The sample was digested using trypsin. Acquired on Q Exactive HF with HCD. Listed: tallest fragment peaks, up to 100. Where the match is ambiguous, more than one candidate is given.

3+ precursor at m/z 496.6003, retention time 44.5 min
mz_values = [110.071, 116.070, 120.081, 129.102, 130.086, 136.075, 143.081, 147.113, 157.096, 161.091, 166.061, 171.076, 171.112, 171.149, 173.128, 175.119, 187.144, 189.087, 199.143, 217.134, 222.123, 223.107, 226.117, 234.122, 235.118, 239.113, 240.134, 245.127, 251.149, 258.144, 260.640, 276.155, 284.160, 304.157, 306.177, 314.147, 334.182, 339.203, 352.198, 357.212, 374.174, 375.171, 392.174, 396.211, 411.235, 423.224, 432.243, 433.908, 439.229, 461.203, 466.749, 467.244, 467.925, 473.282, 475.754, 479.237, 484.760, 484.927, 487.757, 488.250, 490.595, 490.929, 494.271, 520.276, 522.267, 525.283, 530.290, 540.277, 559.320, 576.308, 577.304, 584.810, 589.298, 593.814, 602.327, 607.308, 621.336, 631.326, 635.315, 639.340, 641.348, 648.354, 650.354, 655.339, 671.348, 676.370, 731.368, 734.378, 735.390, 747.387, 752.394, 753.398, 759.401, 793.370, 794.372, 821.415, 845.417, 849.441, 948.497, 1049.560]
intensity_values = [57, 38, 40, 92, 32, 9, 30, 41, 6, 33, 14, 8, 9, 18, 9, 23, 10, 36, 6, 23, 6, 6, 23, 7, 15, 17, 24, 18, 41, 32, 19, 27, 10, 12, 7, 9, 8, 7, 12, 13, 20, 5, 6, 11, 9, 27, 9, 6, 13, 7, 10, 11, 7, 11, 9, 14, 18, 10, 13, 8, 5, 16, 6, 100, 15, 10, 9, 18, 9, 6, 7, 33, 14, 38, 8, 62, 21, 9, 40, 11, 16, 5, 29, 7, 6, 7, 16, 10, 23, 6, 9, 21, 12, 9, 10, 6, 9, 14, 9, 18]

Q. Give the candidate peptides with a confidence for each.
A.
* STLHTVNKSPFEK, firm, 99%

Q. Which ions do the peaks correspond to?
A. 520.276 y4, 129.102 y1-H2O, 607.308 y5, 110.071 immonium H, 251.149 int LH, 147.113 y1, 120.081 immonium F, 593.814 y10(2+), 189.087 b2, 161.091 a2, 584.810 y10-H2O(2+), 130.086 y1-NH3, 258.144 y2-H2O, 650.354 y11(2+), 423.224 y3, 276.155 y2, 217.134 int PF-CO, 621.336 b6-H2O, 260.640 y4(2+), 484.760 b9(2+), 245.127 int PF, 1049.560 y9, 540.277 b5, 239.113 int HT, 490.929 p-NH3(3+), 641.348 y11-H2O(2+), 522.267 b5-H2O, 589.298 y5-H2O, 849.441 y7, 439.229 b4, 304.157 y5(2+), 352.198 int TLH, 639.340 b6, 396.211 y10(3+), 284.160 b3-H2O, 525.283 y9(2+), 475.754 b9-H2O(2+), 411.235 a4, 432.243 b8-H2O(2+), 171.076 b2-H2O, 461.203 int SPFE, 671.348 b12(2+), 433.908 y11(3+), 490.595 p-H2O(3+)